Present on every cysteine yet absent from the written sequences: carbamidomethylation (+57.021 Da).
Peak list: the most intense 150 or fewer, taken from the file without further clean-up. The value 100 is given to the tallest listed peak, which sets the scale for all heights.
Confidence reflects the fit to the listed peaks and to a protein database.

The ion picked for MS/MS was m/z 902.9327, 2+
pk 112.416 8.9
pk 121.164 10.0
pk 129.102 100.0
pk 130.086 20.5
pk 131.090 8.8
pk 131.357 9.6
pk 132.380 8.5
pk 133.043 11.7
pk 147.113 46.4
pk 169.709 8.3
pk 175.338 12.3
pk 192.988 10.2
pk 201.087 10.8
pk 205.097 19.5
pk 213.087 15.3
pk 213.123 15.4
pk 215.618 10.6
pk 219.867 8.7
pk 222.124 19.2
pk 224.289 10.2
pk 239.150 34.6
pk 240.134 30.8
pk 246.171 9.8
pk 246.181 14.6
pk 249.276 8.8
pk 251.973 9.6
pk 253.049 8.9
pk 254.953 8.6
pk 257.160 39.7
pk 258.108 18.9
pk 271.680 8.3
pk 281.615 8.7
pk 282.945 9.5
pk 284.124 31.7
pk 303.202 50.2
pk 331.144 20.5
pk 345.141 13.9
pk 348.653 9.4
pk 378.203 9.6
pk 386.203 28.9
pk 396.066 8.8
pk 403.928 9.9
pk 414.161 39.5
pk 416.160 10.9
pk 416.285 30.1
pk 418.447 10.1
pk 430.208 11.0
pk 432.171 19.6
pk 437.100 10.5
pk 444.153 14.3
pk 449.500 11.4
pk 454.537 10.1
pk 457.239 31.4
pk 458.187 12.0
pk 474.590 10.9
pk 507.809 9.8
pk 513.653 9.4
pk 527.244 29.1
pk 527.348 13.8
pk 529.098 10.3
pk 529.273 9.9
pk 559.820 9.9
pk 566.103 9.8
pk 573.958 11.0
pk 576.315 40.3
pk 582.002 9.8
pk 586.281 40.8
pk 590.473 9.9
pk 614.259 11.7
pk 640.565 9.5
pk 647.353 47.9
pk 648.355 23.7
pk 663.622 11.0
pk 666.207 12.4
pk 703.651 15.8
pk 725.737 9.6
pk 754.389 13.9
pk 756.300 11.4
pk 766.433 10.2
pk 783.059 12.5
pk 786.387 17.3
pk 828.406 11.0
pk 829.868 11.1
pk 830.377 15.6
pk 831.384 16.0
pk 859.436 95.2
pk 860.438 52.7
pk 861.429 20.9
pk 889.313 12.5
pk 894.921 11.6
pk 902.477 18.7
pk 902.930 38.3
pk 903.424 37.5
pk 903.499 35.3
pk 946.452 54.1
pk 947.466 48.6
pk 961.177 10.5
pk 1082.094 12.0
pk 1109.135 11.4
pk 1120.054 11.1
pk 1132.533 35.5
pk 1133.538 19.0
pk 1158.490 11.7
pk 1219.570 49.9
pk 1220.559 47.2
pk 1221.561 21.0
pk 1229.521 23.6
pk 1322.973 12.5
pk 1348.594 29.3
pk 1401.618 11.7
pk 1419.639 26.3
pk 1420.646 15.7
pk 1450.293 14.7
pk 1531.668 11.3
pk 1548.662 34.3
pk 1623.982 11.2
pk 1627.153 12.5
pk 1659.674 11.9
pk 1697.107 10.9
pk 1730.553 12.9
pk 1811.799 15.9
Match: KQEAESWSPDACLGVK, probability 0.99
Formula: C77H121N21O27S
Bonds covered: 13 of 15
From protein: Rab5 GDP/GTP exchange factor (RABGEF1, Q9UJ41)
Protein positions: 393-408
Species: Homo sapiens
Precursor neutral mass: 1803.851 Da
Residues whose order the peaks leave open: K1-Q2, P9-D10
Assigned peaks:
129.102: y1-H2O
130.086: y1-NH3
133.043: immonium C(cam)
147.113: y1
201.087: internal EA
213.087: internal PD
239.150: b2-H2O
240.134: b2-NH3
246.181: y2
257.160: b2
258.108: internal QE
284.124: internal PDA
303.202: y3
331.144: internal CLG
386.203: b3
416.285: y4
430.208: internal CLGV
444.153: internal PDAC
457.239: b4
458.187: internal QEAE
576.315: y5
586.281: b5
614.259: internal PDACLG
647.353: y6
648.355: y6 isotope
829.868: b15^2
830.377: y15-NH3^2
859.436: y8
860.438: y8 isotope
902.930: prec^2
903.424: prec^2 isotope
946.452: y9
1132.533: y10
1133.538: y10 isotope
1158.490: b10
1219.570: y11
1229.521: b11
1348.594: y12
1401.618: y13-H2O
1419.639: y13
1420.646: y13 isotope
1531.668: y14-NH3

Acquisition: The origin of the sample is Homo sapiens. Sample details: clinical group: histologically normal; time: adult; material: retina; extract: basic reversed-phase peptide fractionation; method: basic reversed-phase fractionation, LTQ Orbitrap Elite; fraction: 03. Protein cleavage by trypsin. Tandem mass spectra were obtained by HCD.